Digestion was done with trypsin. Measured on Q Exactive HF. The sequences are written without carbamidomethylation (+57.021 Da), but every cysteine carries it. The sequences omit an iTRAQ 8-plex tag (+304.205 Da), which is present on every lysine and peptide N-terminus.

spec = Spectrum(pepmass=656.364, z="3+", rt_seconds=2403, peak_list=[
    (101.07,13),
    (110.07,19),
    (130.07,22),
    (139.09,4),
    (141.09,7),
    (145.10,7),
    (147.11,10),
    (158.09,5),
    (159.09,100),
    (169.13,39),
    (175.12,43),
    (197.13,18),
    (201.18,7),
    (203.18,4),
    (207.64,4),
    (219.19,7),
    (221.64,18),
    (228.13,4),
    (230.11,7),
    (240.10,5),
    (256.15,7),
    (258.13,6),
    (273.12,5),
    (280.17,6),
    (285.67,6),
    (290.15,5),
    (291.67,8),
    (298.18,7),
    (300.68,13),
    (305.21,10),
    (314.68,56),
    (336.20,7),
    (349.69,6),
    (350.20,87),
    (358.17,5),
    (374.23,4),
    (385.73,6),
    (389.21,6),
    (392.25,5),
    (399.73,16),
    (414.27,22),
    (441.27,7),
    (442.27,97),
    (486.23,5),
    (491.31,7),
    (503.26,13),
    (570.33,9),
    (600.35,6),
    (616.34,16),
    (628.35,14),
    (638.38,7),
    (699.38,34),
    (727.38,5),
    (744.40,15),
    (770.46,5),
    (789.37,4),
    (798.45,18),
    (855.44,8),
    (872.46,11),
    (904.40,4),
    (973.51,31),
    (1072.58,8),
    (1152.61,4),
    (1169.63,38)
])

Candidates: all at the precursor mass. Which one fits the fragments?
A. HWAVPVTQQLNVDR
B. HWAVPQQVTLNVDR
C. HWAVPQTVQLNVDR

The answer is A.

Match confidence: 99%
Peak annotations: {"y1+": 175.12, "y2+": 290.15, "y3+": 389.21, "y4+": 503.26, "y5+": 616.34, "y6+": 744.40, "y7+": 872.46, "y8+": 973.51, "y9+": 1072.58, "y10+": 1169.63, "b1+": 442.27, "b1++": 221.64, "b2+": 628.35, "b2++": 314.68, "b3+": 699.38, "b3++": 350.20, "b4+": 798.45, "b4++": 399.73, "y1-NH3+": 158.09, "y2-NH3+": 273.12, "y4-NH3+": 486.23, "y6-NH3+": 727.38, "y7-NH3+": 855.44, "y10-NH3+": 1152.61, "a1+": 414.27, "a2+": 600.35, "a4+": 770.46, "VP-CO internal": 169.13, "VP internal": 197.13, "LN internal": 228.13, "WA internal": 258.13, "PVT-H2O internal": 280.17, "PVT internal": 298.18, "TQQ internal": 358.17, "imm. Q": 101.07, "imm. H": 110.07, "imm. W": 159.09}